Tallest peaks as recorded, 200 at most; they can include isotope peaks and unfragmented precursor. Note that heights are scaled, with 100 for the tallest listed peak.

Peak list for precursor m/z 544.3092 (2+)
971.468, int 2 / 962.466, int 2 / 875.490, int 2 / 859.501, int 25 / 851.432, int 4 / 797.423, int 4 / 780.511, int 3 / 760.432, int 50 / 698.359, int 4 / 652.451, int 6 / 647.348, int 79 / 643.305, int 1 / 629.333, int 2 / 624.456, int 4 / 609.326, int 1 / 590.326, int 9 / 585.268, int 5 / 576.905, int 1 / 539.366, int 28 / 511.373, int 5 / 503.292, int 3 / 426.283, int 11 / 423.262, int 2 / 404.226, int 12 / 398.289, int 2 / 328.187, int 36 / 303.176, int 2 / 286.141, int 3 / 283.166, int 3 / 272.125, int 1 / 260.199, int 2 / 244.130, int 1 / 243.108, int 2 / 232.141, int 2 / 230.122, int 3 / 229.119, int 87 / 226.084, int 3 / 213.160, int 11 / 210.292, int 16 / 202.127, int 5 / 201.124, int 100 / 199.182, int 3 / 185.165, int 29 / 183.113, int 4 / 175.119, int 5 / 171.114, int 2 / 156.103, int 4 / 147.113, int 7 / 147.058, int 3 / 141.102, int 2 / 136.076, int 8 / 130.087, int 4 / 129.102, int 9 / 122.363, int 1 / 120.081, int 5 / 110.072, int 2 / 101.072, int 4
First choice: DIVIGSVTAGR [very strong]
Formula: C46H82N14O16
Precursor error: +0.5 ppm
Matched intensity: 73%
Cleavages seen: 9 of 10
Organism: Bacillus subtilis
Observed mass: 1086.604 Da
Order not shown by the fragments: D1-I2
Annotation: 171.11 internal IG, 175.12 y1, 185.17 internal IV-CO, 201.12 a2, 202.13 a2 M+1, 213.16 internal IV, 229.12 b2, 230.12 b2 M+1, 232.14 y2, 244.13 internal GSV, 303.18 y3, 328.19 b3, 404.23 y4, 423.26 b4-H2O, 503.29 y5, 590.33 y6, 629.33 y7-H2O, 647.35 y7, 760.43 y8, 859.50 y9

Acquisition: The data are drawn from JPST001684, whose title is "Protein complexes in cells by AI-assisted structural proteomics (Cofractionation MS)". Sample species: Bacillus subtilis subsp. subtilis str. 168. Sample conditions: strain: 168. The digest was prepared with trypsin. Measured on Q Exactive.